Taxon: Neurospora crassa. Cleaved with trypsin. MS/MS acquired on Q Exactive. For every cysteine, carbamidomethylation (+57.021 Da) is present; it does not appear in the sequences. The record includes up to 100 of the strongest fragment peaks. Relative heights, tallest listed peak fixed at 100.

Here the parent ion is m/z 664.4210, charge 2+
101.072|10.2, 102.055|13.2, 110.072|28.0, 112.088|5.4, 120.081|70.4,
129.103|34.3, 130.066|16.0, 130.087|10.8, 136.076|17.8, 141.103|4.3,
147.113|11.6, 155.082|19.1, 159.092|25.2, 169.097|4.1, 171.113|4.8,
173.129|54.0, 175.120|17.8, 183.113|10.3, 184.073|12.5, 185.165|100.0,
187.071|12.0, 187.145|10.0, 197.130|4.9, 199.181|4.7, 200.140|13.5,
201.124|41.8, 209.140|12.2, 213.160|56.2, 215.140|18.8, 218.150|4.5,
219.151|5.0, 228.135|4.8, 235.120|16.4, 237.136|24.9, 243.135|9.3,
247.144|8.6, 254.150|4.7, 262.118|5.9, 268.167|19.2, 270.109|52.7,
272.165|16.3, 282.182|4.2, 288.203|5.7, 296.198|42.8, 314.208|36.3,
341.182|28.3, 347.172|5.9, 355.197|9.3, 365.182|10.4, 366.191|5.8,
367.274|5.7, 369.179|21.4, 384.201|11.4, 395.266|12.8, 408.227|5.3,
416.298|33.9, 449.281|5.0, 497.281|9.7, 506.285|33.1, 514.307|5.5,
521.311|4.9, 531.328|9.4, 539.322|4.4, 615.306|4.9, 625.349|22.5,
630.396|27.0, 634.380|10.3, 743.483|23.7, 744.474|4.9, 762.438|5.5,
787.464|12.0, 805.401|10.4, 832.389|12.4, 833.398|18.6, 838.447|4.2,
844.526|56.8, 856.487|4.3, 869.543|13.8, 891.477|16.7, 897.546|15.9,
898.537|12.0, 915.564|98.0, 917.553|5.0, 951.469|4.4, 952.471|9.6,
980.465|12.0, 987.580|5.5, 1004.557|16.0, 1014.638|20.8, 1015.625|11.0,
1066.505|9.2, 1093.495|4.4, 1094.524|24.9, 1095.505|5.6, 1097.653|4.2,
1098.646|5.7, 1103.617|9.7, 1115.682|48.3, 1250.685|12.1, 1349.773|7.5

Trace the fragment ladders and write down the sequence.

The uncharged mass of the precursor at m/z 664.4210 (2+) is 1326.827 Da.

Reading from the C-terminal end, the y series starts at water plus a proton (19.018):
y1 147.113: +128.095 = K
y3 416.298: +269.185 = possibly L/I + R (order not shown)
y4 531.328: +115.030 = D
y5 630.396: +99.068 = V
y6 743.483: +113.087 = L/I
y7 844.526: +101.043 = T
y8 915.564: +71.038 = A
y9 1014.638: +99.074 = V
y10 1115.682: +101.044 = T
Taking the last y ion from MH+ leaves 212.15 = possibly L/I + V (order not shown)

From the N-terminus, the b series, with one proton (1.007) as its origin:
b2 213.160: +212.153 = possibly L/I + V (order not shown)
b3 314.208: +101.048 = T

Reading, N- to C-terminus: [212.153]TVATLVD[269.185]K (unresolved stretches are given as masses). L stands for leucine or isoleucine, which have the same mass.

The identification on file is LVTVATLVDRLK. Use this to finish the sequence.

The gap of 212.153 is LV, calculated 212.152.
The gap of 269.185 is RL, calculated 269.185.
The whole peptide comes to 1326.823 Da, against 1326.827 measured.

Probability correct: 0.99
Peak assignments:
147.113 → y1
416.298 → y3
531.328 → y4
630.396 → y5
743.483 → y6
844.526 → y7
915.564 → y8
1014.638 → y9
1115.682 → y10
213.160 → b2
314.208 → b3
129.103 → y1-H2O
130.087 → y1-NH3
897.546 → y8-H2O
898.537 → y8-NH3
449.281 → y8-H2O(2+)
1098.646 → y10-NH3
296.198 → b3-H2O
395.266 → b4-H2O
185.165 → a2
112.088 → imm R-NH3